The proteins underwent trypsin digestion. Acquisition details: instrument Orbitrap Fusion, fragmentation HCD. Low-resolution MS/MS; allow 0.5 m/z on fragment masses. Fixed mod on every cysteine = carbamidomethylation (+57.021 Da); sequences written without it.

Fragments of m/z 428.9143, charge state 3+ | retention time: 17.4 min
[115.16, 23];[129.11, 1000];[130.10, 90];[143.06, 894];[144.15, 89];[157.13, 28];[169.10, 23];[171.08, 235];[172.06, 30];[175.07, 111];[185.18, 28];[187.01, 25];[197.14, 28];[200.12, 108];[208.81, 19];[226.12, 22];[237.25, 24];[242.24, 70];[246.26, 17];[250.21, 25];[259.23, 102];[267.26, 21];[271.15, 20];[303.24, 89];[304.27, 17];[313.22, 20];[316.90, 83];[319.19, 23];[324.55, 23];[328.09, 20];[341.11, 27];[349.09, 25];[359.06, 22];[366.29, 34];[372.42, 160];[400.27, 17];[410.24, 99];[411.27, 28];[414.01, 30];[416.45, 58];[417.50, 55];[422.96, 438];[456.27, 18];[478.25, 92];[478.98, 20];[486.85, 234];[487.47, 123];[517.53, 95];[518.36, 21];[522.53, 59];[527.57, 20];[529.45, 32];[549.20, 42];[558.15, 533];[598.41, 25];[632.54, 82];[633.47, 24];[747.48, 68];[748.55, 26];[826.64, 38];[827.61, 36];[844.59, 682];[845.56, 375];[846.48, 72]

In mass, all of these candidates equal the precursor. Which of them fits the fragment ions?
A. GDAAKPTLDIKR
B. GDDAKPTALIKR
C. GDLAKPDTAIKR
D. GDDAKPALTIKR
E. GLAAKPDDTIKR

E
Matched b and y ions by option: 4 for A, 7 for B, 7 for C, 9 for D and 17 for E.

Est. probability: 0.99
Peak identities:
143.06,a2
171.08,b2
175.07,y1
242.24,b3
259.23,y4++
303.24,y2
313.22,b4
316.90,y5++
372.42,y10+++
410.24,y11+++
416.45,y3
422.96,y7++
486.85,y8++
517.53,y4
518.36,y4 13C
522.53,y9++
558.15,y10++
632.54,y5
633.47,y5 13C
747.48,y6
748.55,y6 13C
844.59,y7
845.56,y7 13C